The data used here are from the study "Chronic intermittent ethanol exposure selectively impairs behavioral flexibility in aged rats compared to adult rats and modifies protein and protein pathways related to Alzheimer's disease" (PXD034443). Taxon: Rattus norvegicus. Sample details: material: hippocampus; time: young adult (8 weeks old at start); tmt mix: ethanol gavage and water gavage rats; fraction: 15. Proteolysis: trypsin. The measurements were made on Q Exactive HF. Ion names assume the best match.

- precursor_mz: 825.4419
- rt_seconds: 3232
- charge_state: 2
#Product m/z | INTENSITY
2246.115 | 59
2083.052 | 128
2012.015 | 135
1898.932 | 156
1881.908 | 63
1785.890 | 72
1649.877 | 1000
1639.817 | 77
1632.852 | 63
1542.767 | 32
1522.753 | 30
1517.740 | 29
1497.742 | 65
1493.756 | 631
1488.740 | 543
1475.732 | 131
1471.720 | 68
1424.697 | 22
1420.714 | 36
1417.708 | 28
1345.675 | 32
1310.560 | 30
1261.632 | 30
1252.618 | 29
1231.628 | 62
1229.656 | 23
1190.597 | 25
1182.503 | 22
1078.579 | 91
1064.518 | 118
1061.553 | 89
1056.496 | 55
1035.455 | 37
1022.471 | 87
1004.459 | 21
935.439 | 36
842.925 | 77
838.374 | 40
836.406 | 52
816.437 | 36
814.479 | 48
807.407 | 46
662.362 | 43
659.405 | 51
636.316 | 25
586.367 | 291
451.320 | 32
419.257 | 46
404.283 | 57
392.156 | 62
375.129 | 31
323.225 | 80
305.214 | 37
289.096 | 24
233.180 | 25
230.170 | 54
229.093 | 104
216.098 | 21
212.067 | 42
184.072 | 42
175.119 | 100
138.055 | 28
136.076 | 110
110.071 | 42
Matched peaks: 175.12: y_1, 586.37: y_5, 814.48: y_7, 1231.63: y_12, 419.26: b_1, 836.41: b_6, 1064.52: b_8, 816.44: precursor-H2O^2+, 1649.88: precursor, 305.21: tag ion
Proposed sequence: [+304.2071]-NGGSSELDLQGIR (90%)
Mods: a TMTpro tag on the N-terminus; Molecular formula: C62[13C]7H117N19[15N]2O25; Calculated monoisotopic mass: 1648.8705 Da; Source protein: Canopy FGF signaling regulator 2 (Cnpy2, F7F9V5); Residues: 112-124; Protein's organism: Rattus norvegicus; Order not shown by the fragments: G2-E6, L7-D8, L9-I12